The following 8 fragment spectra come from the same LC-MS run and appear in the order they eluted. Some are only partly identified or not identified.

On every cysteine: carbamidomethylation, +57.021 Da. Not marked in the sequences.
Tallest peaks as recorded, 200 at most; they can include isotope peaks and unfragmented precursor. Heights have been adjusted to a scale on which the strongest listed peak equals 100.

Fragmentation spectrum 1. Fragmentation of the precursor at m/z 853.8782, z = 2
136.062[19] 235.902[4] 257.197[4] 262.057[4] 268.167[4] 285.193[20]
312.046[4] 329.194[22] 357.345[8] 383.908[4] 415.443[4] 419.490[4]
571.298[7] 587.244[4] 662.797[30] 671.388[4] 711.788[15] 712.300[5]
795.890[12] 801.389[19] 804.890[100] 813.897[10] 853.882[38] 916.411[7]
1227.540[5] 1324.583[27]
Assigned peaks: 257.20: a3 | 268.17: b3-NH3 | 285.19: b3 | 329.19: y3 | 571.30: y6 | 662.80: y14-H3PO4²⁺ | 711.79: y14²⁺ | 801.39: y8 | 804.89: precursor-H3PO4²⁺ | 853.88: precursor²⁺ | 916.41: y9 | 1227.54: y13-H3PO4 | 1324.58: y14-H3PO4
Peptide candidates:
1. KGVPAGNS(+79.97)DTEGGQPGR [90%]
Mods: phosphorylation on S8; Calculated mass: 1705.7421 Da; Intensity explained: 78%; Backbone bonds with an ion: 5 of 16

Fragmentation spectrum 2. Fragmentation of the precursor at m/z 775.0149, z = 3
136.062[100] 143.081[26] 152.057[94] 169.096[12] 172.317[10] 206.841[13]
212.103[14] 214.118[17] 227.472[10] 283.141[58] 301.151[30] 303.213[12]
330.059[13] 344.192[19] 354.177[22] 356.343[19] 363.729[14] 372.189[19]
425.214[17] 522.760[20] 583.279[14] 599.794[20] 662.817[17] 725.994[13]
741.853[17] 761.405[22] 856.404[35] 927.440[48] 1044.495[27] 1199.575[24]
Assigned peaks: 143.08: b2 | 212.10: int GPG | 214.12: b3 | 283.14: b4-H2O | 301.15: b4 | 303.21: y2 | 344.19: a5 | 354.18: b5-H2O | 372.19: b5 | 425.21: b6-H2O | 522.76: y11²⁺ | 599.79: y13²⁺ | 662.82: y15-H3PO4²⁺ | 741.85: y17-H3PO4²⁺ | 761.41: y8 | 856.40: y20-H3PO4²⁺ | 927.44: y22-H3PO4²⁺ | 1044.50: y11
Peptide candidates:
1. AAASAAAASAASGS(+79.97)PGPGEGSAGGEKR [85%]
Mods: phosphorylation on S14; Calculated mass: 2322.0237 Da; Intensity explained: 57%; Backbone bonds with an ion: 8 of 26

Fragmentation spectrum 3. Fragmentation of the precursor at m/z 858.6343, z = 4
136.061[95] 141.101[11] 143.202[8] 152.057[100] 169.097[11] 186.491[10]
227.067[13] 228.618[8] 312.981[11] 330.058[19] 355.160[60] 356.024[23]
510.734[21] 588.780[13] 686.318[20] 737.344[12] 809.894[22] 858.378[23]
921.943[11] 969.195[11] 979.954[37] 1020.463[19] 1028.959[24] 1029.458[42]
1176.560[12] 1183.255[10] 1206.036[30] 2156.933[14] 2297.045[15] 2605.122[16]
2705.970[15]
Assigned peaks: 355.16: int PAAD | 510.73: y11²⁺ | 737.34: y8 | 1020.46: y11 | 1028.96: b22²⁺ | 1029.46: b22²⁺ isotope | 1206.04: b26²⁺
Peptide candidates:
1. RAGSSASS(+79.97)PPSASSSPHPSAAVPAADPADSASGSSNK at M+1 [30%]
2. RAGSSASSPPSASSS(+79.97)PHPSAAVPAADPADSASGSSNK at M+1 [10%]
3. RAGSSAS(+79.97)SPPSASSSPHPSAAVPAADPADSASGSSNK at M+1 [5%]

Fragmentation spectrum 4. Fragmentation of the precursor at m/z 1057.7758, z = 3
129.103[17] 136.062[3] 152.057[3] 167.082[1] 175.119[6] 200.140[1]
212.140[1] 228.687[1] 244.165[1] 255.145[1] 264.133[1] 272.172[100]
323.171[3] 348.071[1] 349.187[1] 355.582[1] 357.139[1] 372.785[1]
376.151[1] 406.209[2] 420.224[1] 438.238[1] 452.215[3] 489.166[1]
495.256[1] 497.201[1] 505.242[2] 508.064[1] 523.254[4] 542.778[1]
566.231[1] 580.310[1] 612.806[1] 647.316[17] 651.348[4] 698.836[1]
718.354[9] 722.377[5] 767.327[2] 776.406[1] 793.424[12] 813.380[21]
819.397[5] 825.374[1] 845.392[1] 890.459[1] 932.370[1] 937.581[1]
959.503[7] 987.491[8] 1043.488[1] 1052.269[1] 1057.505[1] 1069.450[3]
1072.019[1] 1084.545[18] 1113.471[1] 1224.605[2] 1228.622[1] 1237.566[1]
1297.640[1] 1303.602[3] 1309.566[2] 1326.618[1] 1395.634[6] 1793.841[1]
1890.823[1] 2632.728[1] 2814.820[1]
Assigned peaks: 175.12: y1 | 200.14: int AK | 255.15: y2-NH3 | 272.17: y2 | 323.17: int PGPA | 357.14: int PSGD | 376.15: int PYD | 438.24: int PPATA | 452.22: int PGPAE | 523.25: int PGPAEA | 542.78: y10²⁺ | 612.81: y12-H3PO4²⁺ | 647.32: y5 | 698.84: y14-H3PO4²⁺ | 718.35: y6 | 722.38: b8 | 776.41: b9-NH3 | 793.42: b9 | 819.40: y7 | 959.50: b11-H3PO4 | 987.49: y9 | 1084.55: y10 | 1224.61: y12-H3PO4 | 1228.62: b14-H3PO4 | 1237.57: b13-H2O | 1326.62: b14 | 1395.63: b15-H3PO4
Peptide candidates:
1. AAKPGPAEAPS(+79.97)PTAS(+79.97)PSGDAS(+79.97)PPATAPYDPR [80%]

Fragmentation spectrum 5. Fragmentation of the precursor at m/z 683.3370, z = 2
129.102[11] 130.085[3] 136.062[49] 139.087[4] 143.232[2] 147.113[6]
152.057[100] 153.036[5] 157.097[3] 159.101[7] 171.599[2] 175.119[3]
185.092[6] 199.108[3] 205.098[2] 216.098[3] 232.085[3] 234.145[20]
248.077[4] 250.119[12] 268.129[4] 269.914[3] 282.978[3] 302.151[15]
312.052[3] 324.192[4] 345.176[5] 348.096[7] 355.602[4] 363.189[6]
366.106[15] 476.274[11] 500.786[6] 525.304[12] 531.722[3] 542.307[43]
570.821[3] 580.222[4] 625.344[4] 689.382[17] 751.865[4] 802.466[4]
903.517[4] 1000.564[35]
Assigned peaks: 129.10: y1-H2O | 130.09: y1-NH3 | 147.11: y1 | 157.10: a2 | 185.09: b2 | 199.11: int PT | 234.15: y2 | 268.13: b3-H3PO4 | 345.18: y3-H2O | 348.10: b3-H2O | 363.19: y3 | 366.11: b3 | 476.27: y4 | 500.79: y9²⁺ | 525.30: int PTINV | 542.31: y10-H3PO4²⁺ | 689.38: y6 | 802.47: y7 | 903.52: y8 | 1000.56: y9
Peptide candidates:
1. PST(+79.97)PTINVLESK [98%]
Mods: phosphorylation on T3; Calculated mass: 1364.6589 Da; Intensity explained: 47%; Backbone bonds with an ion: 9 of 11

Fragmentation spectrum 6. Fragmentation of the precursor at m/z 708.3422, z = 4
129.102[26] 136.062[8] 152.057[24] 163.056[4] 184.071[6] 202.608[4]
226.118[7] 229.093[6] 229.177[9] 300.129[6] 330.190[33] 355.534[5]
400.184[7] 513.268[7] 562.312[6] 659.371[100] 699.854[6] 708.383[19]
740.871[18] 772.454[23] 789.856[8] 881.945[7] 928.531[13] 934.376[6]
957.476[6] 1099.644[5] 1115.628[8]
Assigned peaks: 129.10: y1-H2O | 226.12: b2-H2O | 330.19: y6²⁺ | 562.31: y5 | 659.37: y6 | 772.45: y7 | 789.86: b14-H3PO4²⁺ | 928.53: y9 | 957.48: b9
Peptide candidates:
1. KDLSLGLDDS(+79.97)RTNT(+79.97)PQGVLPSSQLK at M+1 [35%]
2. KDLSLGLDDSRT(+79.97)NT(+79.97)PQGVLPSSQLK at M+1 [20%]
3. KDLS(+79.97)LGLDDSRTNT(+79.97)PQGVLPSSQLK at M+1 [15%]
4. KDLSLGLDDS(+79.97)RT(+79.97)NTPQGVLPSSQLK at M+1 [10%]

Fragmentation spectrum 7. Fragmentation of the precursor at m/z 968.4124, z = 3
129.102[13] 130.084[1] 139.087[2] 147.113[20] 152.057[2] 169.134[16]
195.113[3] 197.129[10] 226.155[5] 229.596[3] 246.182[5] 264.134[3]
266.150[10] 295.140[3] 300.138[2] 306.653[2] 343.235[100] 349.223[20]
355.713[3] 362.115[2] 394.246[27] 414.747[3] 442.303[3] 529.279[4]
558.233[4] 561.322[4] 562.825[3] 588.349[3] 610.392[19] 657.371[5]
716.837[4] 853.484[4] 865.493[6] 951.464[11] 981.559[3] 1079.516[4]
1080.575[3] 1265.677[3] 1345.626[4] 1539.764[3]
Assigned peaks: 129.10: y1-H2O | 130.08: y1-NH3 | 147.11: y1 | 169.13: int PV-CO | 195.11: int PP | 197.13: int PV | 226.16: b2 | 246.18: y2 | 266.15: int PPA | 343.24: y3 | 394.25: b4 | 442.30: y4 | 558.23: int PPS(+79.97)PV | 588.35: b6 | 610.39: y6 | 657.37: b7-H3PO4 | 853.48: b9-H3PO4 | 865.49: y8-H3PO4 | 951.46: b9 | 981.56: b10-H3PO4 | 1080.58: y10-H3PO4 | 1345.63: y12-NH3
Peptide candidates:
1. KPPAPPS(+79.97)PVQS(+79.97)QS(+79.97)PSTNWS(+79.97)PAVPVK [50%]
2. KPPAPPS(+79.97)PVQSQS(+79.97)PS(+79.97)TNWS(+79.97)PAVPVK [35%]
3. KPPAPPS(+79.97)PVQS(+79.97)QSPS(+79.97)TNWS(+79.97)PAVPVK [5%]
4. KPPAPPS(+79.97)PVQSQS(+79.97)PST(+79.97)NWS(+79.97)PAVPVK [5%]

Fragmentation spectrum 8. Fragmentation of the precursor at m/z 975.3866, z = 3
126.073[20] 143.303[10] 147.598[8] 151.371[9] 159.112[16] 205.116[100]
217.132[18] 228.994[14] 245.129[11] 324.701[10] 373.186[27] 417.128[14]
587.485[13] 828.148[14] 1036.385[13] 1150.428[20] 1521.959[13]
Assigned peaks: 205.12: y2 | 217.13: int PF-CO | 245.13: int PF | 373.19: int PFQ | 417.13: b4 | 1036.39: b10 | 1150.43: b11
Peptide candidates:
1. DDGEMGGNFLNPFQSESYS(+79.97)PSM(+15.99)TMSV at M+1 [25%]
2. DDGEMGGNFLNPFQSESYSPS(+79.97)M(+15.99)TMSV at M+1 [5%]

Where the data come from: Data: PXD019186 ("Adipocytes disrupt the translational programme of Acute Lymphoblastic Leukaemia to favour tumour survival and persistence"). In terms of species, the sample is from Homo sapiens. The sample: strain: Nalm-6; material: leukaemia cells isolated from co-culture; health: acute lymphoblastic leukaemia; medium: RPMI 1640 with 10% FBS; extract: phosphopeptides (TiO2 enrichment). enzyme=trypsin. Instrument of acquisition: Q Exactive.